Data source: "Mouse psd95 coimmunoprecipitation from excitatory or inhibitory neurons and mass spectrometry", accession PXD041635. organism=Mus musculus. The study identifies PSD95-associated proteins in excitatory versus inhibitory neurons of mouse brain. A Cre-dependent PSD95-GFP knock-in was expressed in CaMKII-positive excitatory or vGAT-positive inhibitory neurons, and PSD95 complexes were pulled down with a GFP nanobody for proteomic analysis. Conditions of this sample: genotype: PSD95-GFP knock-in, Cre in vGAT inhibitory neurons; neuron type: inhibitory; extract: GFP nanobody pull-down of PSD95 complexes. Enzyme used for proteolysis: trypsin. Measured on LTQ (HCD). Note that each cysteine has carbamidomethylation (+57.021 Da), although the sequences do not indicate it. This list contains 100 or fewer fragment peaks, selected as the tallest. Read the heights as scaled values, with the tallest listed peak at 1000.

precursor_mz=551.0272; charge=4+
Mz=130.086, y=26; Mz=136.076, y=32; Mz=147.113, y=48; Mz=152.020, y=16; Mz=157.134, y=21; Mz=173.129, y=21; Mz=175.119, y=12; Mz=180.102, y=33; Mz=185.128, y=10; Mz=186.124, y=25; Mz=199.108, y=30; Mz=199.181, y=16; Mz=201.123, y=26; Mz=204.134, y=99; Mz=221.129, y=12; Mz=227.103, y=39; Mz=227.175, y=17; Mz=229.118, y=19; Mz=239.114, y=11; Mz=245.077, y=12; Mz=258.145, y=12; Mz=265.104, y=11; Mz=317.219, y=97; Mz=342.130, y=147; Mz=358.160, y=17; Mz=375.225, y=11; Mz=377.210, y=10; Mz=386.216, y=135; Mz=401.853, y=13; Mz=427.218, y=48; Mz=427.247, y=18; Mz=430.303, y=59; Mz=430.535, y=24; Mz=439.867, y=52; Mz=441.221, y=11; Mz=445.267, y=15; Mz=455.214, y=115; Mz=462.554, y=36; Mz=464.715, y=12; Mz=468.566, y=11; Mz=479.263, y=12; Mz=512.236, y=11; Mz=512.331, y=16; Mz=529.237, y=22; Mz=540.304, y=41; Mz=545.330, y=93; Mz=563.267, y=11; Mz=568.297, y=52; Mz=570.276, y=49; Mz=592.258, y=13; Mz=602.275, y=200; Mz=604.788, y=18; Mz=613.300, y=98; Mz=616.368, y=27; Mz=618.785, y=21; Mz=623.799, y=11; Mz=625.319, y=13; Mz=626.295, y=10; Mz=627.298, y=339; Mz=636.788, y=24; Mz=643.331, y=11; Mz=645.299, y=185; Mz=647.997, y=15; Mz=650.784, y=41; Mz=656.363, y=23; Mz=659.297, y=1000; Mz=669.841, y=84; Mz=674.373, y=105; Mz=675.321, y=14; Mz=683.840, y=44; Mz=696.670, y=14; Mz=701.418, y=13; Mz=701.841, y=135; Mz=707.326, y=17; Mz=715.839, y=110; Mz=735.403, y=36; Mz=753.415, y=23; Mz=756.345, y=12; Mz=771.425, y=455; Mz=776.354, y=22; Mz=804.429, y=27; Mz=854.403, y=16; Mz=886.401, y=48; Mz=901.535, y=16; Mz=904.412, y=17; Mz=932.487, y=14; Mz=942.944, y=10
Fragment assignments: y1 +K = 147.113, y2 +G = 204.134, y3 +L = 317.219, y4 +I = 430.303, y5 +D = 545.330, y6 +E = 674.373, y7 +P = 771.425, y7^2+ = 386.216, y17^3+ = 696.670, b9^2+ = 602.275, b9^3+ = 401.853, b10^2+ +N = 659.297, b10^3+ = 439.867, b11^2+ +L = 715.839, b14^2+ +PED = 886.401, b15^2+ +I = 942.944, y1-NH3 = 130.086, y2-H2O = 186.124, y6-H2O = 656.363, y7-H2O = 753.415, y7-H2O^2+ = 377.210, b10-NH3^2+ = 650.784, b11-NH3^2+ = 707.326, int(PE-CO) = 199.108, int(IL-CO) = 199.181, int(DI-CO) = 201.123, int(PE) = 227.103, int(IL) = 227.175, int(DI) = 229.118, int(ED) = 245.077, int(PED) = 342.130, int(EDI) = 358.160, int(LPED) = 455.214, int(EREN) = 529.237, int(PEDIL) = 568.297, int(PEDILG) = 625.319
Proposed peptide: LM[Oxidation]EREERENNLPEDILGK (very high)
Modifications: oxidation on M2; Formula: C91H153N27O34S; Calculated monoisotopic mass: 2200.0794 Da; Error: +0.1 ppm; Bonds covered: 10 of 17; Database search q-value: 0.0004; Protein: Disks large-associated protein 1 (Dlgap1, Q9D415); Stretches of unproven order: M2-N9